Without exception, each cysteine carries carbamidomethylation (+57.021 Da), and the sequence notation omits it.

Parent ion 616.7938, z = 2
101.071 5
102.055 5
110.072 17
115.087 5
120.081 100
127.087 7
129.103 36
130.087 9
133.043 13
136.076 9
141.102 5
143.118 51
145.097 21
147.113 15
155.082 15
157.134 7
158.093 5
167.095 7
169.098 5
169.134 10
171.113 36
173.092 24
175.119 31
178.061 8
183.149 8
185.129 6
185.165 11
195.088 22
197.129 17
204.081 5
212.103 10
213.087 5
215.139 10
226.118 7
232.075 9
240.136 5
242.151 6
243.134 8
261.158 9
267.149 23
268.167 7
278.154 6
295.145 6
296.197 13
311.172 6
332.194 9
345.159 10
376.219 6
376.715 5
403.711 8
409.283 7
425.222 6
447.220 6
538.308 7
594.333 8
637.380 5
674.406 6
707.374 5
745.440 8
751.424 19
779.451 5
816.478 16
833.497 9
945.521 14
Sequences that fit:
1) FFCALFDANK | high, 99%
Mods: only the fixed ones
Formula: C58H81N13O15S
Theoretical neutral mass: 1231.5696 Da
Share of listed intensity explained: 30%
Backbone bonds with an ion: 6 of 9
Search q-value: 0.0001
Residues the ladder does not order: C3-A4, L5-F6
Fragment ions: y1 +K = 147.113, y2 +N = 261.158, y3 +A = 332.194, y4 +D = 447.220, y6 +LF = 707.374, b2 +FF = 295.145, y1-H2O = 129.103, y1-NH3 = 130.087, a2 = 267.149, internal CAL = 345.159, Imm-F = 120.081, Imm-C(cam) = 133.043

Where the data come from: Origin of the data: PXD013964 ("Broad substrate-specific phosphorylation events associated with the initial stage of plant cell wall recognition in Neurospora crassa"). Species of origin: Neurospora crassa. Recorded for this sample: strain: FGSC 2489; genotype: wild type; medium: Vogel's salts, pre-grown on 2% sucrose; treatment: glucomannodextrins; dose: 2 mM; time: 2 minute; extract: IMAC phosphopeptide enrichment. The digesting enzyme was trypsin. Mass spectrometer: Q Exactive.